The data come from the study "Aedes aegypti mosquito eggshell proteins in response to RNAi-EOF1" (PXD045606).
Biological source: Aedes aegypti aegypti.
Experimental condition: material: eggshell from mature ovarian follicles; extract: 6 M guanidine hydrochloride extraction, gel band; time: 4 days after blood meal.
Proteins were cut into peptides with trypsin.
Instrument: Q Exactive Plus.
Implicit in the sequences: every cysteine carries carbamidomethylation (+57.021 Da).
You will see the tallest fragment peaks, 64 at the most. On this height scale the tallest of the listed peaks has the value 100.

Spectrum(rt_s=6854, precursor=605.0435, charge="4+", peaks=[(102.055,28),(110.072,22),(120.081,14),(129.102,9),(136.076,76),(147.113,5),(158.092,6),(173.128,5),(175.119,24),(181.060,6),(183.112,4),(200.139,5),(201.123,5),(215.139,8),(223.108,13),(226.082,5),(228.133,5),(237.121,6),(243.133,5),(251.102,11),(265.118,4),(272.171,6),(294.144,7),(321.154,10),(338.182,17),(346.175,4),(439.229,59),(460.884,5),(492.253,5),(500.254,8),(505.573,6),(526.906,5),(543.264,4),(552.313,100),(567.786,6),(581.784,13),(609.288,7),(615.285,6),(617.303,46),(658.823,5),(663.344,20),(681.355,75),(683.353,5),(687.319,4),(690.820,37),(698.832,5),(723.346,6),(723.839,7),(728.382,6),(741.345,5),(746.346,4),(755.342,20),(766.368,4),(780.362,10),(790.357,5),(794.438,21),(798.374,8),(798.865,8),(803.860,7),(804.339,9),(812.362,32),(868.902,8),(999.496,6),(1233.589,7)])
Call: YSINHIRDYAM[Oxidation]ENLELTYR
How sure: 99%
Calculated monoisotopic mass: 2416.1481 Da; Backbone bonds with an ion: 13 of 18; Observed mass: 2416.145 Da
Ion assignments:
552.313  y4
136.076  immonium Y
681.355  y5
439.229  y3
617.303  b10 2+
690.820  b11 2+
812.362  b13 2+
102.055  immonium E
175.119  y1
110.072  immonium H
794.438  y6
755.342  b12 2+
663.344  y5-H2O
338.182  y2
223.108  a2
581.784  b9 2+
251.102  b2
321.154  y2-NH3
500.254  b8 2+
215.139  LT internal
868.902  b14 2+
1233.589  b10
999.496  b8
615.285  b5
237.121  TY-CO internal
158.092  y1-NH3
243.133  LE internal
228.133  IN internal
173.128  SI-CO internal
460.884  b11 3+
200.139  IN-CO internal
201.123  SI internal
183.112  SI-H2O internal
265.118  TY internal
346.175  b3-H2O